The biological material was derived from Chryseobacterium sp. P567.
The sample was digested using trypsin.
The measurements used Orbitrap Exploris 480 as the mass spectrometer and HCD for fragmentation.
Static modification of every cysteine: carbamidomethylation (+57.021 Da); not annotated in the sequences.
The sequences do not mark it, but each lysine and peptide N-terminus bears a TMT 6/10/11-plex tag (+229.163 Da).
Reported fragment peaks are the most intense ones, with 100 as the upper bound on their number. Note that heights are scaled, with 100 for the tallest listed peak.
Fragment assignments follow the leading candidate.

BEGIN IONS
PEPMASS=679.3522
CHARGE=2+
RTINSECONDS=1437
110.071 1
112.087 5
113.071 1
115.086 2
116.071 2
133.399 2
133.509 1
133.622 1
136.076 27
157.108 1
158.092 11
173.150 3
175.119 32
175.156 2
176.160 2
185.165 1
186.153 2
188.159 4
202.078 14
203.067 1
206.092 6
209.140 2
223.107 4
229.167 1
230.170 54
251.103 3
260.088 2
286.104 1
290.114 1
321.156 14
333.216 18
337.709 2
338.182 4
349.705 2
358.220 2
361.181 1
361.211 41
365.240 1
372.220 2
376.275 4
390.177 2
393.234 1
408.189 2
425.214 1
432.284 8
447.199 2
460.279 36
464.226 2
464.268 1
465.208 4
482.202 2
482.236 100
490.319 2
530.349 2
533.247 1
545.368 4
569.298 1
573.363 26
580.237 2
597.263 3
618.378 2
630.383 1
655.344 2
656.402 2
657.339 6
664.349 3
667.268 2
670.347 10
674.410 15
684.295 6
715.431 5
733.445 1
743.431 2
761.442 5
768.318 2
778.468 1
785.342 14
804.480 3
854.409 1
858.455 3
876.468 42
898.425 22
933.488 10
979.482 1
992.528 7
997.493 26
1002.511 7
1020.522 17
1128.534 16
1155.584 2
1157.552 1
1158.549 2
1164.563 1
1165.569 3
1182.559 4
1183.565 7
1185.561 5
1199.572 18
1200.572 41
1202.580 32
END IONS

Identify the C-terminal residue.
R, that is, arginine.

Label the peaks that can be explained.
R-NH3 immonium at 112.087 | Y immonium at 136.076 | y1-H2O+ at 157.108 | y1-NH3+ at 158.092 | y1+ at 175.119 | internal SD at 203.067 | internal SY-CO at 223.107 | tag ion at 230.170 | internal SY at 251.103 | internal SDG at 260.088 | y2-NH3+ at 321.156 | a1+ at 333.216 | y2+ at 338.182 | b1+ at 361.211 | y3-NH3+ at 408.189 | y3+ at 425.214 | a2+ at 432.284 | b2+ at 460.279 | y4-H2O+ at 464.226 | y4-NH3+ at 465.208 | y4+ at 482.236 | a3+ at 545.368 | b3+ at 573.363 | y5-NH3+ at 580.237 | y5+ at 597.263 | b4-H2O+ at 656.402 | y6-NH3+ at 667.268 | precursor-H2O++ at 670.347 | b4+ at 674.410 | y6+ at 684.295 | a5+ at 733.445 | b5-H2O+ at 743.431 | b5+ at 761.442 | y7-NH3+ at 768.318 | y7+ at 785.342 | b6-H2O+ at 858.455 | b6+ at 876.468 | y8+ at 898.425 | b7+ at 933.488 | y9-H2O+ at 979.482 | a8+ at 992.528 | y9+ at 997.493 | b8-H2O+ at 1002.511 | b8+ at 1020.522 | b9-H2O+ at 1165.569

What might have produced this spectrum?
MVITSDGSYR
Estimated probability: 99%